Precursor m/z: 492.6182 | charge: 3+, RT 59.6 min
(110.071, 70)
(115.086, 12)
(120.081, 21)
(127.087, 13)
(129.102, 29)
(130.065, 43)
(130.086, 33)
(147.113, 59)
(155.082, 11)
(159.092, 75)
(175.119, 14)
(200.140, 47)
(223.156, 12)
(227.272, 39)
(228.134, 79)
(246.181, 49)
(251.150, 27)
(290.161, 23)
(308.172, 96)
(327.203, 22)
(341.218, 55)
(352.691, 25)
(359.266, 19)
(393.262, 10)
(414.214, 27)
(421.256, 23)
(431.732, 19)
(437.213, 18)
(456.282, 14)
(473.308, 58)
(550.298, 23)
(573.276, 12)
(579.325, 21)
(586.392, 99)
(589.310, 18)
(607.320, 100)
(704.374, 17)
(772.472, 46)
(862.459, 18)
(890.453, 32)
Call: GLHLEGPWLNLVK (75%); alternatively GLHLEGPWLNIVK (20%)
Leucine and isoleucine cannot be told apart here.
Assigned peaks (first sequence):
110.071: immonium H
127.087: internal GP-CO
129.102: y(1)-H2O
130.086: y(1)-NH3
147.113: y(1)
155.082: internal GP
159.092: immonium W
200.140: internal LN-CO
223.156: internal LH-CO
228.134: internal LN
246.181: y(2)
251.150: internal LH
290.161: b(3)-H2O
308.172: b(3)
327.203: internal NLV
341.218: internal LNL
352.691: b(7)²⁺
359.266: y(3)
393.262: a(4)
414.214: internal WLN
421.256: b(4)
437.213: internal HLEG
456.282: y(4)-NH3
473.308: y(4)
550.298: b(5)
579.325: a(6)
586.392: y(5)
589.310: b(6)-H2O
607.320: b(6)
704.374: b(7)
772.472: y(6)
862.459: a(8)
890.453: b(8)

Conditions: Digest: trypsin. Ion dissociation was performed by HCD.